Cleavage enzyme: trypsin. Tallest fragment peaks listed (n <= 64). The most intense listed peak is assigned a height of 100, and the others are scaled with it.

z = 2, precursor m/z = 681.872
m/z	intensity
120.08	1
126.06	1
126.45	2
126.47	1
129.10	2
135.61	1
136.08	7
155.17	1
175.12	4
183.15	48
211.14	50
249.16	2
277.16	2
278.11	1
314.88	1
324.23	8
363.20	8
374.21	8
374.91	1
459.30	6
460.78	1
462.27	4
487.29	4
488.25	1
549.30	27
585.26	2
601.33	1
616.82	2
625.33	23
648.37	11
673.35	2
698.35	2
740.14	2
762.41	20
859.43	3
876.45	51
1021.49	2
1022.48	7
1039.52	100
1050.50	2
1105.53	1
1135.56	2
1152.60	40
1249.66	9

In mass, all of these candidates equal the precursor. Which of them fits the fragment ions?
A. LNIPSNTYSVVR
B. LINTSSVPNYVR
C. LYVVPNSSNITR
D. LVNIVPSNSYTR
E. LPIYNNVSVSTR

E
Looking at matched b and y ions, we get 3 for A, 4 for B, 4 for C, 3 for D and 15 for E.

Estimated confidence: 99%
Interpreted peaks: y1 at 175.12, y3 at 363.20, y4 at 462.27, y5 at 549.30, y6 at 648.37, y7 at 762.41, y8 at 876.45, y9 at 1039.52, y10 at 1152.60, y11 at 1249.66, y11++ at 625.33, b2 at 211.14, b3 at 324.23, b4 at 487.29, b5 at 601.33, y8-NH3 at 859.43, y9-NH3 at 1022.48, y11-NH3++ at 616.82, b6-NH3 at 698.35, a2 at 183.15, a4 at 459.30, IY-CO internal at 249.16, IY internal at 277.16, YN internal at 278.11, PIY internal at 374.21, PIYN internal at 488.25, imm. Y at 136.08